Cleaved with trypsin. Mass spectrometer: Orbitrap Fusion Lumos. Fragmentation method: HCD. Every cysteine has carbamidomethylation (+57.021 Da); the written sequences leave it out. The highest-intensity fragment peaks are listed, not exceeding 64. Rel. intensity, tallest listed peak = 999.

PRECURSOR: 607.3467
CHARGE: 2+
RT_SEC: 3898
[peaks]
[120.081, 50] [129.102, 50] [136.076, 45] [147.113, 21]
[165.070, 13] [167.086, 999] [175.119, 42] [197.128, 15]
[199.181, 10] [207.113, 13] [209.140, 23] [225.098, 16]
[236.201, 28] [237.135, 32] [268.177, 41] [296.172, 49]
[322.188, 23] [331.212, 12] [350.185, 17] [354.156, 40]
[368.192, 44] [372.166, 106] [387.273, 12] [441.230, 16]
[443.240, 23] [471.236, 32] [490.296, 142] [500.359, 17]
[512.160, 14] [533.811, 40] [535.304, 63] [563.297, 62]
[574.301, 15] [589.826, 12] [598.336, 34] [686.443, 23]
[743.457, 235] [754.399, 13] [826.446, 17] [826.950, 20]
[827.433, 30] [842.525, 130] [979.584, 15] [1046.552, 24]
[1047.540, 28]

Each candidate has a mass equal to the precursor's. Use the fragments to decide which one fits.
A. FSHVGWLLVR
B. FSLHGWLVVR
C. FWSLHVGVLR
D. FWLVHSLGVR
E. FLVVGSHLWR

Answer: A
Matched b and y ion counts: 10 for A, 4 for B, 4 for C, 3 for D and 2 for E.

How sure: high, 99%
Peaks accounted for: 175.119 [y1], 387.273 [y3], 500.359 [y4], 743.457 [y6], 842.525 [y7], 979.584 [y8], 490.296 [y8²⁺], 533.811 [y9²⁺], 372.166 [b3], 471.236 [b4], 354.156 [b3-H2O], 207.113 [a2], 443.240 [a4], 598.336 [p-H2O²⁺], 120.081 [imm F]